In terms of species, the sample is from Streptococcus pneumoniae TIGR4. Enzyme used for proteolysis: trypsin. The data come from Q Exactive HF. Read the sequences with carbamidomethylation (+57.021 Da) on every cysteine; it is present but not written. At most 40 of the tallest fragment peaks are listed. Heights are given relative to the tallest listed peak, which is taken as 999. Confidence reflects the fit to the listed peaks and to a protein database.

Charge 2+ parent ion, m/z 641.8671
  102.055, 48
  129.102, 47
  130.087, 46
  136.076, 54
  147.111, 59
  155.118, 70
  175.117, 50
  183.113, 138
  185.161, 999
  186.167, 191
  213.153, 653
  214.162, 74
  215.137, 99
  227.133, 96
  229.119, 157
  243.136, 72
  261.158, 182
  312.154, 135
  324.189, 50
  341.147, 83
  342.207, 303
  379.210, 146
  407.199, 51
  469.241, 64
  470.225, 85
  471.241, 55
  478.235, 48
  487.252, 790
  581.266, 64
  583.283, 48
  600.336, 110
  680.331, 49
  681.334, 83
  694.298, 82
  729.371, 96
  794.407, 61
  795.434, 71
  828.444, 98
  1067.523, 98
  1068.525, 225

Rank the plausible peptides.
LVEIVEIPENK
Assignment confidence: 0.99
Lower-ranked matches: none

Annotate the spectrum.
Imm-E (102.06), y1-H2O (129.10), y1-NH3 (130.09), y1 (147.11), a2 (185.16), int(EI-CO) (215.14), int(VE) (229.12), int(EI) (243.14), y2 (261.16), b3-H2O (324.19), int(PEN) (341.15), b3 (342.21), y4-H2O (469.24), y4-NH3 (470.23), y4 (487.25), y5 (600.34), y6 (729.37), y7 (828.44)

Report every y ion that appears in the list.
y1, y2, y4, y5, y6 and y7.

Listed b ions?
b3.